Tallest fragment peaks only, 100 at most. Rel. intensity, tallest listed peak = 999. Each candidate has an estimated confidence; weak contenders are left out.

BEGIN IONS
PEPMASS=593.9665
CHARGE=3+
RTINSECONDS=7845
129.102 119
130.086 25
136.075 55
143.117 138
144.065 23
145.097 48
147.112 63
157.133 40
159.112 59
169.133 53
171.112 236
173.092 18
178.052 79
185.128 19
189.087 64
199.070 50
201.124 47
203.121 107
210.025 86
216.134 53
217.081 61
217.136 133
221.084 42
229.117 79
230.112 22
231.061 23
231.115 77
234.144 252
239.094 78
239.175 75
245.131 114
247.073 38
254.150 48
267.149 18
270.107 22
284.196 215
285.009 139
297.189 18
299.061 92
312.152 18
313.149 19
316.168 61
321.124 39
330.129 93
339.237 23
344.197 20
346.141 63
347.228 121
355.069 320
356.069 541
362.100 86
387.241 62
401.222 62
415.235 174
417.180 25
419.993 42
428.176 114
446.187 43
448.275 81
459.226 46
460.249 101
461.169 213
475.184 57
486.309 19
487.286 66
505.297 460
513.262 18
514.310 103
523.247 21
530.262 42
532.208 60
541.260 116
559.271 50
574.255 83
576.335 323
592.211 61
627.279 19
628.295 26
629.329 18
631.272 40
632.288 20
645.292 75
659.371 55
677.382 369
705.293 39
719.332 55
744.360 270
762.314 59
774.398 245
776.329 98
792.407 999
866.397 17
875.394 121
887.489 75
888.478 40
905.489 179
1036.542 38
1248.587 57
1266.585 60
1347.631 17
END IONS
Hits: {"VAIMVDDMIDTAGTISK": "confident, 99%"}
Mods: none; Mass error: -1.0 ppm; Share of listed intensity explained: 67%; Bonds covered: 15 of 16; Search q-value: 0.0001; Order not fixed by the main ion series: V1-A2
What each peak is:
y1-H2O: 129.102
y1-NH3: 130.086
a2: 143.117
int(TA-CO): 145.097
y1: 147.112
int(AI-CO): 157.133
b2: 171.112
int(TA): 173.092
int(AI): 185.128
int(DT-CO): 189.087
int(DT-H2O): 199.070
int(IS): 201.124
int(MV-CO): 203.121
y2-H2O: 216.134
int(DT): 217.081
int(IM-CO): 217.136
int(ID): 229.117
int(TAG): 230.112
int(DD): 231.061
int(MV): 231.115
y2: 234.144
int(IM): 245.131
int(DM): 247.073
b3: 284.196
int(AIM): 316.168
int(VDD): 330.129
int(IMV): 344.197
int(MVD): 346.141
y3: 347.228
int(DDM): 362.100
a4: 387.241
b4: 415.235
y4: 448.275
int(IMVD): 459.226
int(MVDD): 461.169
int(DDMI): 475.184
a5: 486.309
y5-H2O: 487.286
y5: 505.297
b5: 514.310
y6: 576.335
b6: 629.329
y7-H2O: 659.371
y7: 677.382
b7: 744.360
y8-H2O: 774.398
y8: 792.407
b8: 875.394
y9-H2O: 887.489
y9: 905.489
y10: 1036.542
y12: 1266.585
y13-H2O: 1347.631

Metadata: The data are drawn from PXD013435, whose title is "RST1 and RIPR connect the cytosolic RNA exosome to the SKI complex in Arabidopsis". This one is from Arabidopsis thaliana. Sample conditions: strain: Col-0; material: flower buds. Protease used: trypsin. Measurements were performed with Q Exactive as the instrument.